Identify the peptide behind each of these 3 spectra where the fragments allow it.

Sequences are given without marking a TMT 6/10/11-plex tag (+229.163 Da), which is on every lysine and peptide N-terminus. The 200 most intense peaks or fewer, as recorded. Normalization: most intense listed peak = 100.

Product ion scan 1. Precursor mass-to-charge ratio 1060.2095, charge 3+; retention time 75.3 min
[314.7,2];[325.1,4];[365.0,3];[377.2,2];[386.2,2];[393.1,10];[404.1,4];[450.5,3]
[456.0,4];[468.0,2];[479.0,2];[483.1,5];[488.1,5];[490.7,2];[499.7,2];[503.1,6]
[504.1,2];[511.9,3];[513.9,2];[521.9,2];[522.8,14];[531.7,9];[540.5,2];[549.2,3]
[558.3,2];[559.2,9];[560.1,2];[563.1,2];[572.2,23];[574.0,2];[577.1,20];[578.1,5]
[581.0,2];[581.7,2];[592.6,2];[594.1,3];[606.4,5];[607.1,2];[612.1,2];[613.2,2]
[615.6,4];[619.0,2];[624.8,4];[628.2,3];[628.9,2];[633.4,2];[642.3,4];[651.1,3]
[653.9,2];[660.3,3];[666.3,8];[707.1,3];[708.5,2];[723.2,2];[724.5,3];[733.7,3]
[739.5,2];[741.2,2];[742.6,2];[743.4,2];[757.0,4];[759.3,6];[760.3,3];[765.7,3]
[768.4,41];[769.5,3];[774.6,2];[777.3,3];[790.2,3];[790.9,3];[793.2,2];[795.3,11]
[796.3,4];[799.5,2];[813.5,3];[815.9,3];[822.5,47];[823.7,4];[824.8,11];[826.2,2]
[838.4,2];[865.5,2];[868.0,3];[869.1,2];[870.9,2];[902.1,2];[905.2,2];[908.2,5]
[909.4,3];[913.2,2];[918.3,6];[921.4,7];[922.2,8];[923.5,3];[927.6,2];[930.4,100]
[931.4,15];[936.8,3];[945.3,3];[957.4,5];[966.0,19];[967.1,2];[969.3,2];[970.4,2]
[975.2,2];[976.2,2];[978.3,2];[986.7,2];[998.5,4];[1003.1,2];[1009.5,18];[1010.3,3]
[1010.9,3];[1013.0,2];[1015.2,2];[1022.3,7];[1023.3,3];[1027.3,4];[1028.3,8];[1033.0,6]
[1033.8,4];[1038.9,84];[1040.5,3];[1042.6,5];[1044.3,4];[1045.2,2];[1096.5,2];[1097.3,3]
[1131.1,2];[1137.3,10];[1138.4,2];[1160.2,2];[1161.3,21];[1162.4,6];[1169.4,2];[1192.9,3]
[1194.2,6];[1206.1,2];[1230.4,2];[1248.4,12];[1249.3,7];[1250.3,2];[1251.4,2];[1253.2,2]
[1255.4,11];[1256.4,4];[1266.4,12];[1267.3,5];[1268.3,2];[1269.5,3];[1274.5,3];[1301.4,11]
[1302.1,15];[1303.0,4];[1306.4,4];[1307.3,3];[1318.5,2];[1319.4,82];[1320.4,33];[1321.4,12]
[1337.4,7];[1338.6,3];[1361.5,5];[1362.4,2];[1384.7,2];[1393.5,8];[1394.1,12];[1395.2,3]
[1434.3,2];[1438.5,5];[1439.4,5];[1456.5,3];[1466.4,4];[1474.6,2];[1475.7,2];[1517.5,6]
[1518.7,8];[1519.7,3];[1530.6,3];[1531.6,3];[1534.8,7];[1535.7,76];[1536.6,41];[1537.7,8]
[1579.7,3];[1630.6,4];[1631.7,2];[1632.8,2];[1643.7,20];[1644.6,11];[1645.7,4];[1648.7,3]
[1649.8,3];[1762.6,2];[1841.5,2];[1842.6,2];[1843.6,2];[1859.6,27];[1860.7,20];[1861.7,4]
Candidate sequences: no peptide assigned
Measured neutral mass: 3177.607 Da

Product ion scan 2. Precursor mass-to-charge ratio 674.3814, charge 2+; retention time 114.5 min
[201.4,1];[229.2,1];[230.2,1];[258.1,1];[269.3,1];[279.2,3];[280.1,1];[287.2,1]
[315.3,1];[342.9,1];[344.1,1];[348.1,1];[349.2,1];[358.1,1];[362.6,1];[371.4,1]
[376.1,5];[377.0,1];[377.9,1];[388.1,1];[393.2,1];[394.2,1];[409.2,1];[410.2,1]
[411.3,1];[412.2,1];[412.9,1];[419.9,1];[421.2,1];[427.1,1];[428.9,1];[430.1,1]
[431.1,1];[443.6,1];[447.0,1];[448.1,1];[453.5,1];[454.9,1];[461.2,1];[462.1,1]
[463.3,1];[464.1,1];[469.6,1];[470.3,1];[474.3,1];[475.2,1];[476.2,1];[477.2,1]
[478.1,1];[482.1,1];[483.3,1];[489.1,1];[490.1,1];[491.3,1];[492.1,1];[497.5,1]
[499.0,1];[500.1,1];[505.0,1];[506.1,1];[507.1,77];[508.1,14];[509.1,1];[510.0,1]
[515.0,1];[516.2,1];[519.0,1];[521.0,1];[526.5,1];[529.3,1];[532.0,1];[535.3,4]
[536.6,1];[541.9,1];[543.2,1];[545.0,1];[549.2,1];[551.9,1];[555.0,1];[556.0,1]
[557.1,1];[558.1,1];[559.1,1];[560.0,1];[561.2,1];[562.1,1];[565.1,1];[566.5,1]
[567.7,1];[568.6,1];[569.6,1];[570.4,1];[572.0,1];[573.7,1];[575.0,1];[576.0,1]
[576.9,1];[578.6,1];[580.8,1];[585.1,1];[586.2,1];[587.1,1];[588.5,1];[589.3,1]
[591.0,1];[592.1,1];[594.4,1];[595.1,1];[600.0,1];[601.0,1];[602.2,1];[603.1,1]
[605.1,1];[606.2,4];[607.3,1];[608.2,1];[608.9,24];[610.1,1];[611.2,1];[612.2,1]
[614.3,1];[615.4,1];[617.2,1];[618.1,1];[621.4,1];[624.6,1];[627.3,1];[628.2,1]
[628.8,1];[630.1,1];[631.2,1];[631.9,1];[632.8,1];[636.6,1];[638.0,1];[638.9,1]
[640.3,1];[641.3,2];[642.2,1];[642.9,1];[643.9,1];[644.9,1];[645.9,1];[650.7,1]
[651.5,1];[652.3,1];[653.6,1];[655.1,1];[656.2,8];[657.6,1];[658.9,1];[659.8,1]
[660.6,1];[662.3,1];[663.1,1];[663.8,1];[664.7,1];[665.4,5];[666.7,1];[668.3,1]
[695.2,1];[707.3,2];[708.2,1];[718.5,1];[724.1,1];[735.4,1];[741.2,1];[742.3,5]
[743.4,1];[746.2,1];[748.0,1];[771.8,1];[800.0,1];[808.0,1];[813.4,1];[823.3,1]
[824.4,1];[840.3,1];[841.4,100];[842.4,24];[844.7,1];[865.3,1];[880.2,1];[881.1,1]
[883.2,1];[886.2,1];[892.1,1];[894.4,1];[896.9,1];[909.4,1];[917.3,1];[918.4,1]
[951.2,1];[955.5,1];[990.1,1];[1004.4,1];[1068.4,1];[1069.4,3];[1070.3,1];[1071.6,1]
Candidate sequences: {"NSPLTVPMFL": "90%"}
Calculated monoisotopic mass: 1346.7471 Da
From protein: Myb-binding protein 1A (MYBBP1A, Q9BQG0)
Protein positions: 990-999
Measured neutral mass: 1346.748 Da
Explained peaks:
- y2, 279.2
- y4, 507.1
- y4 M+1, 508.1
- y5, 606.2
- y5 M+1, 607.3
- b4, 641.3
- b4 M+1, 642.2
- p-H2O^2, 665.4
- b5, 742.3
- b5 M+1, 743.4
- b6, 841.4
- b6 M+1, 842.4
- b8, 1069.4
- b8 M+1, 1070.3

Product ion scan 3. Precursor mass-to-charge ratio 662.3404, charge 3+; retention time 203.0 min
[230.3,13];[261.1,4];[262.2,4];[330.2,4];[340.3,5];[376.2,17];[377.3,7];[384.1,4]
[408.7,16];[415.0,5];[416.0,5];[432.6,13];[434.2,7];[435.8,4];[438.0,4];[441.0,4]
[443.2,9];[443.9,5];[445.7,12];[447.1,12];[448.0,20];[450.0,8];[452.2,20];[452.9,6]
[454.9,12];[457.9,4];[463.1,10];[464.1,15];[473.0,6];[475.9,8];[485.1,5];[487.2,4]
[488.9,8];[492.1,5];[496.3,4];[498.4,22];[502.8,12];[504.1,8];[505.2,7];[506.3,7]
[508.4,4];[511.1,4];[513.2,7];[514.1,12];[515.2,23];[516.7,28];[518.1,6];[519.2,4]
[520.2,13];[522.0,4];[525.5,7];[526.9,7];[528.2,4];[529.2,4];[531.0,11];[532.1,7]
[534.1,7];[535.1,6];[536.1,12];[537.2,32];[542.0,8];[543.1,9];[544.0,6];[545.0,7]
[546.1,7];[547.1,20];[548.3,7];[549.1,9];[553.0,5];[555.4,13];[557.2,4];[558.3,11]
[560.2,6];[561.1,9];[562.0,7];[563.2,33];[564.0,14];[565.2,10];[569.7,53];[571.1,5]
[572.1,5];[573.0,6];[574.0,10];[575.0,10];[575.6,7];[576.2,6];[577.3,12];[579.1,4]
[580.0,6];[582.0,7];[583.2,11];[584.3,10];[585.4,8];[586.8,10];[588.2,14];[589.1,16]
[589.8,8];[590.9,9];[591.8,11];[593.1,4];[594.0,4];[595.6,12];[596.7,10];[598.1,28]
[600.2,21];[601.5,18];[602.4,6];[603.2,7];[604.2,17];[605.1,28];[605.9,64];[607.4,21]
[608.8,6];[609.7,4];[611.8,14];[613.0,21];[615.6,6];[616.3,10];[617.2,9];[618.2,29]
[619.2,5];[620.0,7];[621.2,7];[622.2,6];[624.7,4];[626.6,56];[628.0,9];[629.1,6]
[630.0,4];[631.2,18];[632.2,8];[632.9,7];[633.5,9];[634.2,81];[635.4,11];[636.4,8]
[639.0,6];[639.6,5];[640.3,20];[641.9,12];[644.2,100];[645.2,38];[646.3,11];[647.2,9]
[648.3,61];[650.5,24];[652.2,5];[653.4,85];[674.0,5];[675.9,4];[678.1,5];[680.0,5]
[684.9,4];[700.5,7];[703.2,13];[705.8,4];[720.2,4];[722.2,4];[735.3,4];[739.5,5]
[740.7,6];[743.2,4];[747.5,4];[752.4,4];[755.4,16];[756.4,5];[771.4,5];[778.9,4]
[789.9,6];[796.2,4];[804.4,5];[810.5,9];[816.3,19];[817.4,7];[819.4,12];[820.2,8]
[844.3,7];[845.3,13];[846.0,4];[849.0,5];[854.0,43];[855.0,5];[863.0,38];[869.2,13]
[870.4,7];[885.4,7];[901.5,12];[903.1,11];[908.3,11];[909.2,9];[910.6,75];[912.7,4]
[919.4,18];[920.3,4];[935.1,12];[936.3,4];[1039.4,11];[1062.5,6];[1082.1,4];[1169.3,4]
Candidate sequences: {"LFVGGLSFDTNEQSLE": "90%"}
Calculated monoisotopic mass: 1983.9992 Da
From protein: Cold-inducible RNA-binding protein (CIRBP, Q14011)
Protein positions: 8-23
Measured neutral mass: 1983.999 Da
Explained peaks:
- y2, 261.1
- y5, 605.1
- b10^2, 634.2
- b12^2, 755.4
- b13^2, 819.4
- b14-H2O^2, 854.0
- b14^2, 863.0
- b15-H2O^2, 910.6

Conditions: Species: Homo sapiens. Conditions of this sample: strain: WM3918; material: melanoma cells; genotype: CRKL overexpression; extract: anti-V5 immunoprecipitation; multiplexed groups: V5-tagged CRKL bait (6 replicates) and untagged CRKL control (5 replicates). Peptides were produced with trypsin as the protease. Instrument: Orbitrap Fusion Lumos; fragmentation: CID. Fragments were measured at unit resolution, so match them within 0.5 m/z.